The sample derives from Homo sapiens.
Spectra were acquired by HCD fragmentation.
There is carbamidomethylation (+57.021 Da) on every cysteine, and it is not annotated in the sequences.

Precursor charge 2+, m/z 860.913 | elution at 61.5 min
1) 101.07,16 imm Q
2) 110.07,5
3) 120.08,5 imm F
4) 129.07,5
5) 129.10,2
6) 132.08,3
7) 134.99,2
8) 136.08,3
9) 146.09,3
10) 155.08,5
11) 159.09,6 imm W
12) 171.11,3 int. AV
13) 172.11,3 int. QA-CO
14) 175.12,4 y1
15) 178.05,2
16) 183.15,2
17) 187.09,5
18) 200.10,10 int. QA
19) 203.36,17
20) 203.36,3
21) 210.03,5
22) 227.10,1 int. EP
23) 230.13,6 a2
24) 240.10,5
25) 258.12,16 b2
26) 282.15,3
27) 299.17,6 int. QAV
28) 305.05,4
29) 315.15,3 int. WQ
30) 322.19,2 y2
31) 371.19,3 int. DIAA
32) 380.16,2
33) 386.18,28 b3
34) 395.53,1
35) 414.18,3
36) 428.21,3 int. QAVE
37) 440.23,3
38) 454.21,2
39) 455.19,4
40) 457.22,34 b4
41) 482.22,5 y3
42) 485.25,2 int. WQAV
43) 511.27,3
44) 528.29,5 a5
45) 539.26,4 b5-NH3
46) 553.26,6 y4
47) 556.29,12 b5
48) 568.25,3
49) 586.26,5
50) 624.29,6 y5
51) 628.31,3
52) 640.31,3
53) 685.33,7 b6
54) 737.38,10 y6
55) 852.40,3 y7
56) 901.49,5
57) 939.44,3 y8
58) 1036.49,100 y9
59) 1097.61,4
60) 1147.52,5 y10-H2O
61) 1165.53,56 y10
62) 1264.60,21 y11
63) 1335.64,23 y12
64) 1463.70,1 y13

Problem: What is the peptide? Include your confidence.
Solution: AWQAVEPSDIAACFR (confident)